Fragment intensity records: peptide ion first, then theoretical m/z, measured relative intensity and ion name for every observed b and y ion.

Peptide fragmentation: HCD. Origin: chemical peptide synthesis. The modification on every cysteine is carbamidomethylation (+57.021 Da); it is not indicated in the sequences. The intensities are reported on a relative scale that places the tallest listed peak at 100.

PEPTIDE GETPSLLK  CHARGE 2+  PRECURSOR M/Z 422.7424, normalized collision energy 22
mz 147.113 intens 42 [y_1]; mz 187.071 intens 73 [b_2]; mz 260.197 intens 10 [y_2];
mz 279.186 intens 10 [y_5^2]; mz 288.119 intens 27 [b_3]; mz 329.710 intens 36 [y_6^2];
mz 460.313 intens 13 [y_4]; mz 557.366 intens 92 [y_5]; mz 585.288 intens 6 [b_6];
mz 658.413 intens 100 [y_6]

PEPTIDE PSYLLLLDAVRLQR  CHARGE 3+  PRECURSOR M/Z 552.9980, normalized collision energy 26
mz 175.119 intens 4 [y_1]; mz 185.092 intens 30 [b_2]; mz 348.155 intens 17 [b_3];
mz 371.738 intens 17 [y_6^2]; mz 429.251 intens 3 [y_7^2]; mz 461.239 intens 14 [b_4];
mz 485.793 intens 12 [y_8^2]; mz 542.335 intens 44 [y_9^2]; mz 598.877 intens 63 [y_10^2];
mz 655.419 intens 53 [y_11^2]; mz 736.951 intens 87 [y_12^2]; mz 780.467 intens 100 [y_13^2]

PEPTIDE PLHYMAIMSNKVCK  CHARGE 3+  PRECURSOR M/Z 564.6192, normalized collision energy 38
mz 136.075 intens 100 [immonium Y]; mz 147.113 intens 85 [y_1]; mz 211.144 intens 20 [b_2];
mz 307.143 intens 52 [y_2]; mz 348.203 intens 29 [b_3]; mz 357.176 intens 11 [b_6^2];
mz 406.212 intens 21 [y_3]; mz 511.266 intens 25 [b_4]; mz 534.307 intens 12 [y_4];
mz 642.307 intens 24 [b_5]; mz 713.344 intens 69 [b_6]; mz 735.382 intens 37 [y_6];
mz 741.357 intens 9 [y_12^2]; mz 826.428 intens 20 [b_7]; mz 866.422 intens 28 [y_7];
mz 1050.543 intens 9 [y_9]

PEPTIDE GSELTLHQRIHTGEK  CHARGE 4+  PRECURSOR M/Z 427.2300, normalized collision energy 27
mz 145.061 intens 24 [b_2]; mz 147.113 intens 15 [y_1]; mz 217.616 intens 1 [y_4^2];
mz 274.103 intens 3 [b_3]; mz 276.155 intens 1 [y_2]; mz 286.145 intens 1 [y_5^2];
mz 323.514 intens 1 [y_8^3]; mz 333.177 intens 4 [y_3]; mz 342.687 intens 1 [y_6^2];
mz 369.200 intens 11 [y_9^3]; mz 379.212 intens 1 [b_10^3]; mz 387.187 intens 1 [b_4];
mz 406.895 intens 12 [y_10^3]; mz 420.738 intens 4 [y_7^2]; mz 434.225 intens 8 [y_4];
mz 440.577 intens 45 [y_11^3]; mz 478.272 intens 100 [y_12^3]; mz 484.767 intens 24 [y_8^2];
mz 520.602 intens 3 [b_14^3]; mz 521.286 intens 33 [y_13^3]; mz 550.297 intens 5 [y_14^3];
mz 553.297 intens 47 [y_9^2]; mz 571.283 intens 3 [y_5]; mz 609.839 intens 30 [y_10^2];
mz 636.844 intens 1 [b_11^2]; mz 660.363 intens 57 [y_11^2]; mz 684.367 intens 2 [y_6];
mz 716.905 intens 9 [y_12^2]; mz 968.527 intens 1 [y_8]

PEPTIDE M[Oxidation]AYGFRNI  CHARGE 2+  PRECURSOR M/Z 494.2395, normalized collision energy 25
mz 132.102 intens 3 [y_1]; mz 219.080 intens 55 [b_2]; mz 246.145 intens 2 [y_2];
mz 275.161 intens 1 [y_4^2]; mz 303.672 intens 1 [y_5^2]; mz 371.671 intens 1 [b_6^2];
mz 382.143 intens 36 [b_3]; mz 385.203 intens 9 [y_6^2]; mz 402.246 intens 10 [y_3];
mz 420.722 intens 1 [y_7^2]; mz 428.692 intens 7 [b_7^2]; mz 439.165 intens 2 [b_4];
mz 549.314 intens 14 [y_4]; mz 586.233 intens 1 [b_5]; mz 606.336 intens 96 [y_5];
mz 742.334 intens 3 [b_6]; mz 769.399 intens 100 [y_6]; mz 840.436 intens 21 [y_7];
mz 856.377 intens 2 [b_7]